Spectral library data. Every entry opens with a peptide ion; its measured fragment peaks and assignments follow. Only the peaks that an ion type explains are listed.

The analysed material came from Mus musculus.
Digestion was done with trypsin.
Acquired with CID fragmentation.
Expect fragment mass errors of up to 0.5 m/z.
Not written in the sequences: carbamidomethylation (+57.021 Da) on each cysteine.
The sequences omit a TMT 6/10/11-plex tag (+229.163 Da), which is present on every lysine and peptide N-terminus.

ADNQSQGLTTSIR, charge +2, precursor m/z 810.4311
273.16|30 [a1]
375.12|22 [y3]
416.17|433 [b2]
417.17|30 [b2 M+1]
476.19|34 [y4]
530.18|47 [b3]
577.13|84 [y5]
630.09|24 [a4]
658.10|102 [b4]
690.29|23 [y6]
727.22|23 [b5-H2O]
745.09|70 [b5]
747.23|114 [y7]
801.57|999 [prec-H2O^2]
873.26|146 [b6]
875.45|48 [y8]
930.28|97 [b7]
962.38|107 [y9]
1043.34|159 [b8]
1144.37|68 [b9]
1204.45|611 [y11]
1205.62|87 [y11 M+1]
1245.44|55 [b10]
1314.41|36 [b11-H2O]
1319.44|121 [y12]
1320.32|26 [y12 M+1]
1332.36|36 [b11]
1427.45|44 [b12-H2O]
1445.44|68 [b12]
1446.37|18 [b12 M+1]
Probability: 0.99